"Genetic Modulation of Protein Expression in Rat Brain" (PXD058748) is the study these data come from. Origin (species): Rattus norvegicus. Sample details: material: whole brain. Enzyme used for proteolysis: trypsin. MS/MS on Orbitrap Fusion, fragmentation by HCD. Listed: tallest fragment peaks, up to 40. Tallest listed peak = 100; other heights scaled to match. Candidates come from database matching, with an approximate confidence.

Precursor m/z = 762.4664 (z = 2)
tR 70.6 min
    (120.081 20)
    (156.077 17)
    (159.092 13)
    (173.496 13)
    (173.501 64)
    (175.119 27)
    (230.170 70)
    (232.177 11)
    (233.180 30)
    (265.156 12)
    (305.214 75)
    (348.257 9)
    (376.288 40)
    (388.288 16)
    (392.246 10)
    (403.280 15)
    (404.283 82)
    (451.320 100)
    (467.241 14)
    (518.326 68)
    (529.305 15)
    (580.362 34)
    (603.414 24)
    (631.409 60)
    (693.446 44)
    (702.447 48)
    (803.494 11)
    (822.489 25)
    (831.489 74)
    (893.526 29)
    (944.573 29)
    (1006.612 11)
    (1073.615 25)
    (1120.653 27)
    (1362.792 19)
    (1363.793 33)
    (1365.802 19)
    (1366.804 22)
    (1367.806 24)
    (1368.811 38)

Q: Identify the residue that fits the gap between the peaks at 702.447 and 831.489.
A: They sit 129.042 apart, and that matches glutamate (E) (residue mass 129.043).

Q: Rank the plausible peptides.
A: (+304.21)-VNLAELEK(+304.21) (99%)

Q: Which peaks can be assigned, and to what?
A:
305.214 → intact tag
376.288 → a1
404.283 → b1
451.320 → y1
518.326 → b2
580.362 → y2
603.414 → a3
631.409 → b3
693.446 → y3
702.447 → b4
803.494 → a5
822.489 → y4
831.489 → b5
893.526 → y5
944.573 → b6
1006.612 → y6
1073.615 → b7
1120.653 → y7

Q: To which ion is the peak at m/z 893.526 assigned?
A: Ion y5 is the peak at m/z 893.526: the last 5 residues (AELEK), charge 1+.